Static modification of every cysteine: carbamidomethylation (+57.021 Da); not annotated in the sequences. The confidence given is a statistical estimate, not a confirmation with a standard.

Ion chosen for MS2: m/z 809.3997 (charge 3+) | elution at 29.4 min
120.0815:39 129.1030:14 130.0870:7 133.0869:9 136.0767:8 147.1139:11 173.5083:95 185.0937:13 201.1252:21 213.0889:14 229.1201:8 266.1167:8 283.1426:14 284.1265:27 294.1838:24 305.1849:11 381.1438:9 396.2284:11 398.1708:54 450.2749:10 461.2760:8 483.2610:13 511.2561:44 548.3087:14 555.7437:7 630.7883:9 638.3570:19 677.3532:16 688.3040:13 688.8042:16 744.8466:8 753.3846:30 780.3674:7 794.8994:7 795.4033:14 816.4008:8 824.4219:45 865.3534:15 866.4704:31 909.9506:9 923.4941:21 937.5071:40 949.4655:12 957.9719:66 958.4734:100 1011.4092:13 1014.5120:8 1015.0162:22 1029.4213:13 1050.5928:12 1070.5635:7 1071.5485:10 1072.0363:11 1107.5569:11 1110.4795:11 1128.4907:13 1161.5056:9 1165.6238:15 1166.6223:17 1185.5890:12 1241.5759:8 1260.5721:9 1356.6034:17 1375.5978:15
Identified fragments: 147.11 is y1 +K; 305.18 is y3 +GT; 461.28 is y5 +GV; 548.31 is y6 +S; 677.35 is y7 +E; 824.42 is y8 +F; 923.49 is y9 +V; 1070.56 is y10 +F; 1185.59 is y11 +D; 229.12 is b2 +DI; 1029.42 is b10; 1128.49 is b11 +V; 1241.58 is b12 +L; 1356.60 is b13 +D; 129.10 is y1-H2O; 130.09 is y1-NH3; 1011.41 is b10-H2O; 1110.48 is b11-H2O; 555.74 is b11-H2O^2; 201.13 is a2; 120.08 is immonium F
Top hit: DIDGTHSDTSVLDFVFESGVGTK, probability 0.90
Modified residues: none; Elemental formula: C105H160N26O40; Calculated mass: 2425.1285 Da; Matched intensity: 26%; Cleavages seen: 12 of 22; Species: Saccharomyces cerevisiae

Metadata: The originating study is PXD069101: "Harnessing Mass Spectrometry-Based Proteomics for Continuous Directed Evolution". The origin of the sample is Saccharomyces cerevisiae. Conditions of this sample: method: nano C18 LC, Orbitrap Fusion DDA, label-free. Protease used: trypsin. How were the ions fragmented? By HCD.